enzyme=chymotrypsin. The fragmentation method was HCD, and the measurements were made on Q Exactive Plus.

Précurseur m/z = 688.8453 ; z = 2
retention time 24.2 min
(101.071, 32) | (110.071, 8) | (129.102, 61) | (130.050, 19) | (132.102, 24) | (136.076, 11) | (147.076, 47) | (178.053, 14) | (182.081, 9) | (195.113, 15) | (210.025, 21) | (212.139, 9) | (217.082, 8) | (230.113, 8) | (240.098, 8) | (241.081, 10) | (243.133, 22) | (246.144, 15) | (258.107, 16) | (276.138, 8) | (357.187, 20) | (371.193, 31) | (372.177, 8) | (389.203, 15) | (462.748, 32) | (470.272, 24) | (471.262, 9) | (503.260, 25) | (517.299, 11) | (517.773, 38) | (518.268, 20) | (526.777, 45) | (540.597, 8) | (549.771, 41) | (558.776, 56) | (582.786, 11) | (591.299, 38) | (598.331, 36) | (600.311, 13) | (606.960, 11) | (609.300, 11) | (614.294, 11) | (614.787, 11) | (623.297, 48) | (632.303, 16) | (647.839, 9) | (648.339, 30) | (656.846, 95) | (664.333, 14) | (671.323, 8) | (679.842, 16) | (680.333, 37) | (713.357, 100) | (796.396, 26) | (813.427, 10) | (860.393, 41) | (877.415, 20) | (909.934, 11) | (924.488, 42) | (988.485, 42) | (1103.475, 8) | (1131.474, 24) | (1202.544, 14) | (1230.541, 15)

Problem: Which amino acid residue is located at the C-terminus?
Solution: Leucine or isoleucine, i.e. L/I.

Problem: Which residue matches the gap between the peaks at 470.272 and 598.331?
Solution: The gap amounts to 128.059; the matching residue is glutamine (Q) at residue mass 128.059.

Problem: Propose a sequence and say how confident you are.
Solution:
#1 RAEIQDM[Oxidation]KQEL [0.99]

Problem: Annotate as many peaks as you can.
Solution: 132.102 = y1 | 389.203 = y3 | 517.299 = y4 | 664.333 = y5 | 357.187 = b3 | 470.272 = b4 | 598.331 = b5 | 713.357 = b6 | 860.393 = b7 | 988.485 = b8 | 558.776 = b9^2+ | 623.297 = b10^2+ | 243.133 = y2-H2O | 371.193 = y3-H2O | 372.177 = y3-NH3 | 796.396 = b7-CH4SO | 924.488 = b8-CH4SO | 549.771 = b9-H2O^2+ | 614.294 = b10-H2O^2+ | 614.787 = b10-NH3^2+ | 656.846 = prec-CH4SO^2+ | 679.842 = prec-H2O^2+ | 680.333 = prec-NH3^2+ | 230.113 = internal QE-CO | 240.098 = internal QE-H2O | 258.107 = internal QE | 276.138 = internal M[Oxidation]K | 101.071 = immonium Q

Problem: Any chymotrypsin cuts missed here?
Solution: None.

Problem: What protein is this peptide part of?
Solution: Guided entry of tail-anchored proteins factor 1 (GET1, O00258), residues 50 to 60.

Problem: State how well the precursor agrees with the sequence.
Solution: Using the theoretical m/z of 688.8456, one obtains an error of -0.4 ppm.